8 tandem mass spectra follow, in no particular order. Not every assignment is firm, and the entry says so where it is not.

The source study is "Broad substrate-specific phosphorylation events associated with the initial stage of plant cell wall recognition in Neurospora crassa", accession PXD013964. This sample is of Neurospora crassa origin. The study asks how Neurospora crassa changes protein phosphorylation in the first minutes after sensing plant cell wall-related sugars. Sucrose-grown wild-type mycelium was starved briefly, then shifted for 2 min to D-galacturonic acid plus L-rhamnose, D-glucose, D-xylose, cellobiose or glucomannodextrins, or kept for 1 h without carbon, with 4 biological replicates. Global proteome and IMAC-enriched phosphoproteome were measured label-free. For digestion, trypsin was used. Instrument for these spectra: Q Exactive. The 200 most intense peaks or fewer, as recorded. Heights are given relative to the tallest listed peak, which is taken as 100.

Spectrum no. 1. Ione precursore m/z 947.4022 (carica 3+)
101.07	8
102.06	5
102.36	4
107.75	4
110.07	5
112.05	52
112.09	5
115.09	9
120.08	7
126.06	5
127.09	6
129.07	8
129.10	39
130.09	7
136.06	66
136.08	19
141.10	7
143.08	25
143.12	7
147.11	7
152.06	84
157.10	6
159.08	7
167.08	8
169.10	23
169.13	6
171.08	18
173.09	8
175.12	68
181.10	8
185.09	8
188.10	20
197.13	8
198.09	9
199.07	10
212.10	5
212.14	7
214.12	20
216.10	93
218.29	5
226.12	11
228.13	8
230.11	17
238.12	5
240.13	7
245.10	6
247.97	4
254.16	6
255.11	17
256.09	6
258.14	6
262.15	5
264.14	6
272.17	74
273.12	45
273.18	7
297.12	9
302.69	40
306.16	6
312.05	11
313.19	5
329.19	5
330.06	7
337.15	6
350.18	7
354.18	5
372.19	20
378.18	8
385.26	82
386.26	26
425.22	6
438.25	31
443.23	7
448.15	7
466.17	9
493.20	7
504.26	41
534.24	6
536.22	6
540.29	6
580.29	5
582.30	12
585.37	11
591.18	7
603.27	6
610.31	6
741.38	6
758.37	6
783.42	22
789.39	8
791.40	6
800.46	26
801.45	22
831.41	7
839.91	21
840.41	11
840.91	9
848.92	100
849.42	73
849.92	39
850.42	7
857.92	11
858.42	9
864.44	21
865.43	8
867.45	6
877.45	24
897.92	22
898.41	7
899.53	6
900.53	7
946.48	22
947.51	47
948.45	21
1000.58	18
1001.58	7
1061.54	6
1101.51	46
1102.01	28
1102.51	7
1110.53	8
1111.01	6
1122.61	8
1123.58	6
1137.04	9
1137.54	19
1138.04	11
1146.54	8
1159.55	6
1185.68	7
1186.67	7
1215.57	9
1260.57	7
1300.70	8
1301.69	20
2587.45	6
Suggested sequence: NTGVAPSSASQYSRDEAAS[Phospho]PLS[Phospho]PTMR
Assignment confidence: 0.85
PTMs: phosphorylation on S19 and phosphorylation on S22
Precursor error: -1.3 ppm
Neutral mass: 2839.185 Da
Fragment annotation: 175.12 -> y1 | 306.16 -> y2 | 504.26 -> y4 | 216.10 -> b2 | 273.12 -> b3 | 372.19 -> b4 | 443.23 -> b5 | 783.42 -> y7-H3PO4 | 198.09 -> b2-H2O | 199.07 -> b2-NH3 | 255.11 -> b3-H2O | 256.09 -> b3-NH3 | 354.18 -> b4-H2O | 425.22 -> b5-H2O | 188.10 -> a2 | 228.13 -> GVA internal | 240.13 -> TGV-H2O internal | 258.14 -> TGV internal | 101.07 -> imm(Q) | 102.06 -> imm(E) | 112.09 -> imm(R-NH3) | 136.08 -> imm(Y)

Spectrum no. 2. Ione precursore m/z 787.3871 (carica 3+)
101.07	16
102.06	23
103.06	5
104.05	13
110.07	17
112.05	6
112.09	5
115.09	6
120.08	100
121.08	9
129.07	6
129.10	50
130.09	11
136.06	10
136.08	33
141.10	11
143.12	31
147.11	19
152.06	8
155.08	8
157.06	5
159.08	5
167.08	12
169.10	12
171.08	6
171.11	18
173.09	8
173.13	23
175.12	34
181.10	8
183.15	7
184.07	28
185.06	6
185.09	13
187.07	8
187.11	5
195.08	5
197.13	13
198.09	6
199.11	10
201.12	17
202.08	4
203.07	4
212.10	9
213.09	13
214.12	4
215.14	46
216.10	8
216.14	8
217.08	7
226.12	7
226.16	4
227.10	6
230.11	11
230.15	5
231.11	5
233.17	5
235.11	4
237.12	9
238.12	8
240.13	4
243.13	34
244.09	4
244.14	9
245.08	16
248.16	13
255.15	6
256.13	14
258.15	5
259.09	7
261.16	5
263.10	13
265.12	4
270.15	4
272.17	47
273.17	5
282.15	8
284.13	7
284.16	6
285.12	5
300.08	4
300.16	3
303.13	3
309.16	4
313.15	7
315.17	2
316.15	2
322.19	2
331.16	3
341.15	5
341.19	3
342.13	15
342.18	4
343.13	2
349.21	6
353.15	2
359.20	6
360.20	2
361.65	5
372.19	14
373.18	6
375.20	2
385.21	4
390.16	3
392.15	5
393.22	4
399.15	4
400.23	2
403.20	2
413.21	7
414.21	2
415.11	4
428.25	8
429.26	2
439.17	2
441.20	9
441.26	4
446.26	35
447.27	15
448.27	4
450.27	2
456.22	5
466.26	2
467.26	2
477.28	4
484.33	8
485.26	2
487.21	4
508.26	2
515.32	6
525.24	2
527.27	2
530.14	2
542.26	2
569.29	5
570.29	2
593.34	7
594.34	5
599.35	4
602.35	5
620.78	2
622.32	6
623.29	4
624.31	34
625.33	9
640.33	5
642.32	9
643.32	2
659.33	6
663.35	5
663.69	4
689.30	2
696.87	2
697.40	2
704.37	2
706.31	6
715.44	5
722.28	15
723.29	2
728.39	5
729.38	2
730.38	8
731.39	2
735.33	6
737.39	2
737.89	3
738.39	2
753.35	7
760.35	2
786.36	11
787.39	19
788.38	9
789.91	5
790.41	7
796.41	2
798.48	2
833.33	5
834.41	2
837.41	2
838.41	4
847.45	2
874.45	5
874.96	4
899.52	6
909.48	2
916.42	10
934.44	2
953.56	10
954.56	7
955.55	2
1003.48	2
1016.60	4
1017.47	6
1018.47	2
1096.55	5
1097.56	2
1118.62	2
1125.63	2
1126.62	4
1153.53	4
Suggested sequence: KSSIVSITTVTQTYEPADS[Phospho]PR
Assignment confidence: 0.90
PTMs: phosphorylation on S19
Precursor error: +3.7 ppm
Neutral mass: 2359.139 Da
Fragment annotation: 175.12 -> y1 | 272.17 -> y2 | 439.17 -> y3 | 722.28 -> y6 | 361.65 -> y6(2+) | 515.32 -> b5 | 602.35 -> b6 | 715.44 -> b7 | 1016.60 -> b10 | 255.15 -> y2-NH3 | 341.19 -> y3-H3PO4 | 456.22 -> y4-H3PO4 | 527.27 -> y5-H3PO4 | 624.31 -> y6-H3PO4 | 753.35 -> y7-H3PO4 | 833.33 -> y7-H2O | 916.42 -> y8-H3PO4 | 1017.47 -> y9-H3PO4 | 199.11 -> b2-NH3 | 349.21 -> b7-H2O(2+) | 798.48 -> b8-H2O | 400.23 -> b8-NH3(2+) | 899.52 -> b9-H2O | 450.27 -> b9-H2O(2+) | 787.39 -> prec(3+) | 101.07 -> imm(Q) | 102.06 -> imm(E) | 112.09 -> imm(R-NH3) | 136.08 -> imm(Y) | 273.17 -> y2 13C | 1018.47 -> y9-H3PO4 13C

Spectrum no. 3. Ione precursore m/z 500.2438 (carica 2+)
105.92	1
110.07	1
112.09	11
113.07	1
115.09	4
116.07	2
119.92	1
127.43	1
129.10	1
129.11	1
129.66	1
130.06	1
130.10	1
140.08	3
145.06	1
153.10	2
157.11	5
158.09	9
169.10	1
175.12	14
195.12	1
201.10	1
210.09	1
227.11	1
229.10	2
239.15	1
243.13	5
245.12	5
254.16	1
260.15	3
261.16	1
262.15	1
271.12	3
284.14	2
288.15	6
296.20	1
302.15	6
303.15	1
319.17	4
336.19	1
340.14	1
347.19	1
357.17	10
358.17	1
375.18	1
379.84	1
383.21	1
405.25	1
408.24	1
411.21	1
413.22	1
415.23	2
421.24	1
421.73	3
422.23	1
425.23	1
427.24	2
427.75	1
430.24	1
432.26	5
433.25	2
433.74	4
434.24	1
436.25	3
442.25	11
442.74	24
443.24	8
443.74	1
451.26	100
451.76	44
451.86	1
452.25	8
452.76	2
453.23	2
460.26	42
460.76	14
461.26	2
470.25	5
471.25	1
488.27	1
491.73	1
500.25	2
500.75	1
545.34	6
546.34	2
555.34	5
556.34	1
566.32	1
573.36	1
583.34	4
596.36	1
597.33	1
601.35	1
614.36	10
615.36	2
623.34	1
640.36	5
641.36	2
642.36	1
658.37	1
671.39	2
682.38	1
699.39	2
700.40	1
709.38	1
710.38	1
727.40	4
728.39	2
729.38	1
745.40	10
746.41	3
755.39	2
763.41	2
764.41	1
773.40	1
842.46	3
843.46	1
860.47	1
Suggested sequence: RMS[Phospho]ILGSR
Assignment confidence: 0.99
PTMs: phosphorylation on S3
Precursor error: -0.2 ppm
Neutral mass: 998.473 Da
Fragment annotation: 175.12 -> y1 | 262.15 -> y2 | 319.17 -> y3 | 432.26 -> y4 | 545.34 -> y5 | 288.15 -> b2 | 157.11 -> y1-H2O | 158.09 -> y1-NH3 | 245.12 -> y2-NH3 | 302.15 -> y3-NH3 | 415.23 -> y4-NH3 | 614.36 -> y6-H3PO4 | 745.40 -> y7-H3PO4 | 271.12 -> b2-NH3 | 357.17 -> b3-H3PO4 | 470.25 -> b4-H3PO4 | 583.34 -> b5-H3PO4 | 640.36 -> b6-H3PO4 | 727.40 -> b7-H3PO4 | 129.11 -> a1 | 260.15 -> a2 | 451.26 -> prec-H3PO4(2+) | 491.73 -> prec-NH3(2+) | 500.25 -> prec(2+) | 145.06 -> GS internal | 112.09 -> imm(R-NH3) | 261.16 -> a2 13C | 303.15 -> y3-NH3 13C | 358.17 -> b3-H3PO4 13C | 451.76 -> prec-H3PO4(2+) 13C | 471.25 -> b4-H3PO4 13C | 500.75 -> prec(2+) 13C | 546.34 -> y5 13C | 615.36 -> y6-H3PO4 13C | 641.36 -> b6-H3PO4 13C | 746.41 -> y7-H3PO4 13C

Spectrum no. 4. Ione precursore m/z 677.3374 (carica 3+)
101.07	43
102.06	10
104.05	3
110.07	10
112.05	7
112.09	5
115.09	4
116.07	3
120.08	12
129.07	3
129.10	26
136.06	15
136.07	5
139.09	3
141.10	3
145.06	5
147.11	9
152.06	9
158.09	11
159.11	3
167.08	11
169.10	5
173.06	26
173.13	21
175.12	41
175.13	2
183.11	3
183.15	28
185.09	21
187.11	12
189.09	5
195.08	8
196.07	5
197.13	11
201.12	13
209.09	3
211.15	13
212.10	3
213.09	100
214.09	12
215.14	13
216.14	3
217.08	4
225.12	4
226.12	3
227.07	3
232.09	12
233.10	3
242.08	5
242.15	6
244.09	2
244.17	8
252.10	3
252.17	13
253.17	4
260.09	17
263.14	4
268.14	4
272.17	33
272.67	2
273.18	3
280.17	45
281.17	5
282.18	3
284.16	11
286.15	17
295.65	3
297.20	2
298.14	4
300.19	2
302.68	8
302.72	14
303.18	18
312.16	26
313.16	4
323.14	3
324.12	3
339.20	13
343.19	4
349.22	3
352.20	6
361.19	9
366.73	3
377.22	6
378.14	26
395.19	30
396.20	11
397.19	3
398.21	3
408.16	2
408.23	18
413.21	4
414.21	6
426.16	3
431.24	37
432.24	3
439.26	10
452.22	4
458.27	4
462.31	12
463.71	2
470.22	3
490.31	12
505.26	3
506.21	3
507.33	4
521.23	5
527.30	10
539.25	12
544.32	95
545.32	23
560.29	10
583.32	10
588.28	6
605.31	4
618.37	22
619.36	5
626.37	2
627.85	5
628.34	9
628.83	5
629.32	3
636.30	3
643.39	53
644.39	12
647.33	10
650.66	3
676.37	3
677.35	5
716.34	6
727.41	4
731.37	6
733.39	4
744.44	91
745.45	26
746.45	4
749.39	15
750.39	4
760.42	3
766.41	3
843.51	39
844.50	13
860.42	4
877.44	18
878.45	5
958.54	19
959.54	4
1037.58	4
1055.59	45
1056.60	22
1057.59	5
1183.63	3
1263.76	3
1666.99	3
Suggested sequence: DGSPIS[Phospho]PIQPDVTVLQQR
Assignment confidence: 0.95
PTMs: phosphorylation on S6
Precursor error: +1.1 ppm
Neutral mass: 2028.990 Da
Fragment annotation: 175.12 -> y1 | 303.18 -> y2 | 431.24 -> y3 | 544.32 -> y4 | 272.67 -> y4(2+) | 643.39 -> y5 | 744.44 -> y6 | 843.51 -> y7 | 958.54 -> y8 | 1055.59 -> y9 | 173.06 -> b2 | 260.09 -> b3 | 470.22 -> b5 | 158.09 -> y1-NH3 | 286.15 -> y2-NH3 | 414.21 -> y3-NH3 | 527.30 -> y4-NH3 | 626.37 -> y5-NH3 | 727.41 -> y6-NH3 | 1037.58 -> y9-H2O | 583.32 -> y10-H2O(2+) | 242.08 -> b3-H2O | 452.22 -> b5-H2O | 539.25 -> b6-H3PO4 | 636.30 -> b7-H3PO4 | 749.39 -> b8-H3PO4 | 877.44 -> b9-H3PO4 | 145.06 -> a2 | 232.09 -> a3 | 167.08 -> SP-H2O internal | 173.13 -> VT-CO internal | 183.11 -> VT-H2O internal | 183.15 -> PI-CO internal | 185.09 -> SP internal | 201.12 -> VT internal | 211.15 -> PI internal | 213.09 -> PD internal | 226.12 -> QP internal | 242.15 -> IQ internal | 312.16 -> PDV internal | 339.20 -> PIQ internal | 378.14 -> PIS[Phospho] internal | 413.21 -> PDVT internal | 588.28 -> PIS[Phospho]PI internal | 716.34 -> PIS[Phospho]PIQ internal | 101.07 -> imm(Q) | 112.09 -> imm(R-NH3) | 233.10 -> a3 13C | 313.16 -> PDV internal 13C | 432.24 -> y3 13C | 545.32 -> y4 13C | 644.39 -> y5 13C | 745.45 -> y6 13C | 746.45 -> y6 13C2 | 750.39 -> b8-H3PO4 13C | 844.50 -> y7 13C | 878.45 -> b9-H3PO4 13C | 959.54 -> y8 13C | 1056.60 -> y9 13C | 1057.59 -> y9 13C2

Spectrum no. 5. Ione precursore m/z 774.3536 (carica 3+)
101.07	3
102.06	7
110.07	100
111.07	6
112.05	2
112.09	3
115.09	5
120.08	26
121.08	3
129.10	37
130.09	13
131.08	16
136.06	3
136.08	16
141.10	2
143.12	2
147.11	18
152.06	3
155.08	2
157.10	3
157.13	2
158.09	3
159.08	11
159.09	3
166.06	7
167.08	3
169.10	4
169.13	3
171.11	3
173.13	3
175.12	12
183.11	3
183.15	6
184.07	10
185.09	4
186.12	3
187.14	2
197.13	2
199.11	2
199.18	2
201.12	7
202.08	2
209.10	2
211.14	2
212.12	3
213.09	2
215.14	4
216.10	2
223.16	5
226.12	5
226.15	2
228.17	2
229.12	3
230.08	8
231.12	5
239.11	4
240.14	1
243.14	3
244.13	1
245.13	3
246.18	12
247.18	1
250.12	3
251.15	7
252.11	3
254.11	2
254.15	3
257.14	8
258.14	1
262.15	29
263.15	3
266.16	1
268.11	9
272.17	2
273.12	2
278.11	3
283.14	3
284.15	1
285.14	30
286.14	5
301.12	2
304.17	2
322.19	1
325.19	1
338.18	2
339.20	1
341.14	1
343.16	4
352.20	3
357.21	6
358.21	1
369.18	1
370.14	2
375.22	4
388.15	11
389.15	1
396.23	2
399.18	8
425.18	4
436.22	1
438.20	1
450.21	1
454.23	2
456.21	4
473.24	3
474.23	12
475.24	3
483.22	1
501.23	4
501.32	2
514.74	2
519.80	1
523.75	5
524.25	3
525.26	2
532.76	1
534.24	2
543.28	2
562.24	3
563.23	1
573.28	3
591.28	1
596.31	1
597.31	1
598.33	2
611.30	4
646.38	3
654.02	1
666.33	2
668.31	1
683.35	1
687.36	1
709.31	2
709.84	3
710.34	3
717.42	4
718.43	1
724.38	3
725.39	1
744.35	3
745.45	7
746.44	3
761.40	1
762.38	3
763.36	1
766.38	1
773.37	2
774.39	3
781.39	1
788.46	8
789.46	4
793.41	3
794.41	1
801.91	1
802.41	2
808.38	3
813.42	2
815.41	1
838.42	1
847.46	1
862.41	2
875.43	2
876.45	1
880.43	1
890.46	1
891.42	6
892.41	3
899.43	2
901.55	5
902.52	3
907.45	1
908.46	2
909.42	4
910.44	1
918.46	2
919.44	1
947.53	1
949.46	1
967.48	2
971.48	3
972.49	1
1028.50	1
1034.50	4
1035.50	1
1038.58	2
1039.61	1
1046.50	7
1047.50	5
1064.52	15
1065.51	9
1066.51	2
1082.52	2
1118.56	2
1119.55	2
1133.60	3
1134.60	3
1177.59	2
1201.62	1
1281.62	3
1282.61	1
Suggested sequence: FHNYFVTHLPSSS[Phospho]LHPDSR
Assignment confidence: 0.55
Next best: FHNYFVTHLPSS[Phospho]SLHPDSR 0.20; FHNYFVTHLPS[Phospho]SSLHPDSR 0.20
The site of the modification is ambiguous.
Neutral mass: 2320.039 Da
Fragment annotation, taking the likeliest candidate: 175.12 -> y1 | 262.15 -> y2 | 474.23 -> y4 | 611.30 -> y5 | 724.38 -> y6 | 285.14 -> b2 | 399.18 -> b3 | 562.24 -> b4 | 709.31 -> b5 | 808.38 -> b6 | 909.42 -> b7 | 523.75 -> b8(2+) | 158.09 -> y1-NH3 | 245.13 -> y2-NH3 | 793.41 -> y7-H3PO4 | 880.43 -> y8-H3PO4 | 1064.52 -> y10-H3PO4 | 532.76 -> y10-H3PO4(2+) | 1177.59 -> y11-H3PO4 | 891.42 -> b7-H2O | 514.74 -> b8-H2O(2+) | 875.43 -> b15-H3PO4(2+) | 257.14 -> a2 | 157.10 -> PS-CO internal | 167.08 -> PS-H2O internal | 173.13 -> VT-CO internal | 183.11 -> VT-H2O internal | 183.15 -> LP-CO internal | 185.09 -> PS internal | 201.12 -> VT internal | 211.14 -> LP internal | 213.09 -> PD internal | 223.16 -> HL-CO internal | 239.11 -> TH internal | 250.12 -> NY-CO internal | 251.15 -> HL internal | 252.11 -> HN internal | 278.11 -> NY internal | 338.18 -> VTH internal | 352.20 -> THL internal | 425.18 -> NYF internal | 524.25 -> NYFV internal | 110.07 -> imm(H) | 112.09 -> imm(R-NH3) | 120.08 -> imm(F) | 136.08 -> imm(Y) | 111.07 -> imm(H) 13C | 121.08 -> imm(F) 13C | 258.14 -> a2 13C | 263.15 -> y2 13C | 286.14 -> b2 13C | 475.24 -> y4 13C | 794.41 -> y7-H3PO4 13C | 1065.51 -> y10-H3PO4 13C | 1066.51 -> y10-H3PO4 13C2

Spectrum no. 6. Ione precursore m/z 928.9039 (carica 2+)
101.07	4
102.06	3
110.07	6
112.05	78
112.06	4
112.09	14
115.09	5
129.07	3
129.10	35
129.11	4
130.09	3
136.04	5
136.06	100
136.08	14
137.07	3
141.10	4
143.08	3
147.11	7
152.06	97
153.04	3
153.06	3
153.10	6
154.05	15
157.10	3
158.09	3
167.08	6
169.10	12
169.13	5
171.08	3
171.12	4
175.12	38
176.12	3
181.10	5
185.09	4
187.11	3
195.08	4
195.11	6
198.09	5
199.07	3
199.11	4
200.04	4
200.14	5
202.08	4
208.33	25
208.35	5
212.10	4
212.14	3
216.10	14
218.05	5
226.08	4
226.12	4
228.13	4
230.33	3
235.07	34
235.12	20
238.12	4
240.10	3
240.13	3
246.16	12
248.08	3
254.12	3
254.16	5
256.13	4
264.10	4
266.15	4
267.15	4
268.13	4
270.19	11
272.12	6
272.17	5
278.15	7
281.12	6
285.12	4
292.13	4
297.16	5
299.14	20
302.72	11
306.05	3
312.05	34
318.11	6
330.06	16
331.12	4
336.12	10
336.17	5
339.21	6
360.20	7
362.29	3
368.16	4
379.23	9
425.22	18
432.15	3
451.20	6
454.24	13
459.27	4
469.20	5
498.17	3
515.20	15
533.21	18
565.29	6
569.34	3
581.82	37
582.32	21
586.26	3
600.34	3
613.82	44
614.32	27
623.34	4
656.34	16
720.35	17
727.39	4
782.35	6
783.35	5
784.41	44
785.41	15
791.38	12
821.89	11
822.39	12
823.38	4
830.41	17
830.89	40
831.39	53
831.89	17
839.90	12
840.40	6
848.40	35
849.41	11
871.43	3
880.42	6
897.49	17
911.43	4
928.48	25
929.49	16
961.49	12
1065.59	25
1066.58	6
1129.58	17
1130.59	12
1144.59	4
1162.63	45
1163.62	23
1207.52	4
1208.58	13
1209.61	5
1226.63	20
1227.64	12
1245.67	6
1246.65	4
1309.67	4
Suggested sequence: SM[Oxidation]TNT[Phospho]PPALGAGGM[Oxidation]VNAR
Assignment confidence: 0.90
Next best: SM[Oxidation]T[Phospho]NTPPALGAGGM[Oxidation]VNAR 0.05
The site of the modification is ambiguous.
PTMs: oxidation on M2, phosphorylation on T5 and oxidation on M14
Precursor error: -1.4 ppm
Neutral mass: 1855.793 Da
Fragment annotation, taking the likeliest candidate: 175.12 -> y1 | 246.16 -> y2 | 360.20 -> y3 | 459.27 -> y4 | 720.35 -> y7 | 791.38 -> y8 | 848.40 -> y9 | 961.49 -> y10 | 1129.58 -> y12 | 565.29 -> y12(2+) | 1226.63 -> y13 | 613.82 -> y13(2+) | 235.07 -> b2 | 336.12 -> b3 | 158.09 -> y1-NH3 | 656.34 -> y7-CH4SO | 727.39 -> y8-CH4SO | 784.41 -> y9-CH4SO | 831.39 -> y9-NH3 | 897.49 -> y10-CH4SO | 1065.59 -> y12-CH4SO | 1162.63 -> y13-CH4SO | 1209.61 -> y13-NH3 | 581.82 -> y13-CH4SO(2+) | 1309.67 -> y14-H3PO4 | 171.08 -> b2-CH4SO | 272.12 -> b3-CH4SO | 318.11 -> b3-H2O | 432.15 -> b4-H2O | 533.21 -> b5-H3PO4 | 911.43 -> b9-H3PO4 | 266.15 -> PPA internal | 379.23 -> PPAL internal | 112.09 -> imm(R-NH3) | 129.11 -> imm(R) | 582.32 -> y13-CH4SO(2+) 13C | 614.32 -> y13(2+) 13C | 785.41 -> y9-CH4SO 13C | 849.41 -> y9 13C | 1066.58 -> y12-CH4SO 13C | 1130.59 -> y12 13C | 1227.64 -> y13 13C

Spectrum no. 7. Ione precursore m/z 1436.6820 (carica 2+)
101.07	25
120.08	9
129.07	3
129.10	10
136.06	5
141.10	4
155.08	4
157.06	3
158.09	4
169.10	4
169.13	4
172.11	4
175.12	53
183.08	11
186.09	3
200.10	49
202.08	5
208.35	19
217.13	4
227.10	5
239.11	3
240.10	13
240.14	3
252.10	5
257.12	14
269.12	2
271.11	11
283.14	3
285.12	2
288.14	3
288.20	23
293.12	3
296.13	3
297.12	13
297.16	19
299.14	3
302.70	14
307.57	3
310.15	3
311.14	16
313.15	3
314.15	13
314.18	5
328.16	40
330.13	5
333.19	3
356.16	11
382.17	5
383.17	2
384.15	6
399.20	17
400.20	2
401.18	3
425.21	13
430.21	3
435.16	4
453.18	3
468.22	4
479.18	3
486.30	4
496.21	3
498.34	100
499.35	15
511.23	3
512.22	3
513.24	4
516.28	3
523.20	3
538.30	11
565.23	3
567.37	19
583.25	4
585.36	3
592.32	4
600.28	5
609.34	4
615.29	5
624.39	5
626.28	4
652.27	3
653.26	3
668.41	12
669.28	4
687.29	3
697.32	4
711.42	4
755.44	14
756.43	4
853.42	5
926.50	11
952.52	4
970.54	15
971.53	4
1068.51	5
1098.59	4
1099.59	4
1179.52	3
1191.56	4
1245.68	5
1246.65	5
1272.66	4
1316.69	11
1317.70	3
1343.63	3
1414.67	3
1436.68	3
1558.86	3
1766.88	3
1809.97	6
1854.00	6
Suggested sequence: AQQANSSSFPAQQLAFQSQSTS[Phospho]PILR
Assignment confidence: 0.95
PTMs: phosphorylation on S22
Precursor error: -2.0 ppm
Neutral mass: 2871.349 Da
Fragment annotation: 175.12 -> y1 | 288.20 -> y2 | 498.34 -> y4 | 853.42 -> y7 | 1068.51 -> y9 | 1343.63 -> y11 | 1414.67 -> y12 | 200.10 -> b2 | 328.16 -> b3 | 399.20 -> b4 | 513.24 -> b5 | 600.28 -> b6 | 158.09 -> y1-NH3 | 567.37 -> y5-H3PO4 | 668.41 -> y6-H3PO4 | 755.44 -> y7-H3PO4 | 970.54 -> y9-H3PO4 | 1098.59 -> y10-H3PO4 | 1316.69 -> y12-H3PO4 | 1854.00 -> y17-H3PO4 | 183.08 -> b2-NH3 | 310.15 -> b3-H2O | 311.14 -> b3-NH3 | 382.17 -> b4-NH3 | 496.21 -> b5-NH3 | 583.25 -> b6-NH3 | 172.11 -> a2 | 1436.68 -> prec(2+) | 141.10 -> PA-CO internal | 169.10 -> PA internal | 186.09 -> AN internal | 202.08 -> NS internal | 257.12 -> QQ internal | 297.16 -> PAQ internal | 314.15 -> QAN internal | 401.18 -> QANS internal | 425.21 -> PAQQ internal | 538.30 -> PAQQL internal | 609.34 -> PAQQLA internal | 101.07 -> imm(Q) | 120.08 -> imm(F) | 400.20 -> b4 13C | 499.35 -> y4 13C | 971.53 -> y9-H3PO4 13C | 1099.59 -> y10-H3PO4 13C | 1317.70 -> y12-H3PO4 13C

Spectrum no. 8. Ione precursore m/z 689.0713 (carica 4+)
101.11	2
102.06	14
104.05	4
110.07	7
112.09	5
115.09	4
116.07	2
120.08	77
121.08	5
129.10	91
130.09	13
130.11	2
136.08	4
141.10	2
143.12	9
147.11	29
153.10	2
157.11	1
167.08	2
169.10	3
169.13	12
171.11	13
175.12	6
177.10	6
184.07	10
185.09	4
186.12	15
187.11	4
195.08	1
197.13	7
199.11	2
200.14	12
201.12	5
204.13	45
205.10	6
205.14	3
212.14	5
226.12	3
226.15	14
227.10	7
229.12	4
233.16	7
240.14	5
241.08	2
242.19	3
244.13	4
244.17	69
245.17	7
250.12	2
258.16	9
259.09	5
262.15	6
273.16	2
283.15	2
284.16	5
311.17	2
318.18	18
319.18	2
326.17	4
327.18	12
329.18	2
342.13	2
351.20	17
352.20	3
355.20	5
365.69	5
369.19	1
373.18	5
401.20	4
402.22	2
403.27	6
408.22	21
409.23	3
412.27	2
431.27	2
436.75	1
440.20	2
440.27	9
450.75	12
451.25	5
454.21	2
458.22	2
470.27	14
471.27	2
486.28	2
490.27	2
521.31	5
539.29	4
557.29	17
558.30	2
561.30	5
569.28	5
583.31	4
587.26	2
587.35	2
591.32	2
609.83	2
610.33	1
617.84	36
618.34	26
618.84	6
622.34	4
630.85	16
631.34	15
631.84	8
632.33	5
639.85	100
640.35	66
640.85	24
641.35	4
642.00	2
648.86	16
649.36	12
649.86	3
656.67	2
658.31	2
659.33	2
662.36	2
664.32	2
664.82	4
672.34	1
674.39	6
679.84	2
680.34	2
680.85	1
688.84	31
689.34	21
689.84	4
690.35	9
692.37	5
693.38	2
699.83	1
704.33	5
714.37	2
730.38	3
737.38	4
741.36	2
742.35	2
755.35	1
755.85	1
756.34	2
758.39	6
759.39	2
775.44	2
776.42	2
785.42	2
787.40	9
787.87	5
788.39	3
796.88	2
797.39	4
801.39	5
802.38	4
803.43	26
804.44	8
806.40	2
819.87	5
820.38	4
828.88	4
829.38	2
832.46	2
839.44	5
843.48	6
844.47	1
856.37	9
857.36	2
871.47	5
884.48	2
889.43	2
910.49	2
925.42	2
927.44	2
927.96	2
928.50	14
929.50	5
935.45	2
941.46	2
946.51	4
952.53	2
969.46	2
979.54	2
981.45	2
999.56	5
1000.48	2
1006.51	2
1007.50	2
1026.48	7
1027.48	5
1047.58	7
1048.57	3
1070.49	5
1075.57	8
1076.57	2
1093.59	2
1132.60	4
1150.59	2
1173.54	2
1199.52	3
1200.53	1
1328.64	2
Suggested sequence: LGFIKDEPVEEAKEAES[Phospho]PM[Oxidation]SPEPK
Assignment confidence: 0.99
PTMs: phosphorylation on S17 and oxidation on M19
Precursor error: +0.2 ppm
Neutral mass: 2752.256 Da
Fragment annotation: 147.11 -> y1 | 244.17 -> y2 | 187.11 -> y3(2+) | 557.29 -> y5 | 704.33 -> y6 | 401.20 -> y7(2+) | 171.11 -> b2 | 318.18 -> b3 | 431.27 -> b4 | 674.39 -> b6 | 803.43 -> b7 | 402.22 -> b7(2+) | 450.75 -> b8(2+) | 999.56 -> b9 | 129.10 -> y1-H2O | 130.09 -> y1-NH3 | 226.15 -> y2-H2O | 355.20 -> y3-H2O | 539.29 -> y5-H2O | 737.38 -> y7-CH4SO | 1070.49 -> y10-H3PO4 | 1199.52 -> y11-H3PO4 | 664.32 -> y12-H3PO4(2+) | 699.83 -> y13-H3PO4(2+) | 828.88 -> y15-H3PO4(2+) | 153.10 -> b2-H2O | 329.18 -> b6-NH3(2+) | 785.42 -> b7-H2O | 927.96 -> b17-H3PO4(2+) | 143.12 -> a2 | 403.27 -> a4 | 775.44 -> a7 | 326.17 -> EPV internal | 342.13 -> DEP internal | 458.22 -> EEAK internal | 101.11 -> imm(K) | 102.06 -> imm(E) | 104.05 -> imm(M) | 120.08 -> imm(F) | 121.08 -> imm(F) 13C | 130.11 -> y1-H2O 13C | 245.17 -> y2 13C | 319.18 -> b3 13C | 451.25 -> b8(2+) 13C | 558.30 -> y5 13C | 804.44 -> b7 13C | 1200.53 -> y11-H3PO4 13C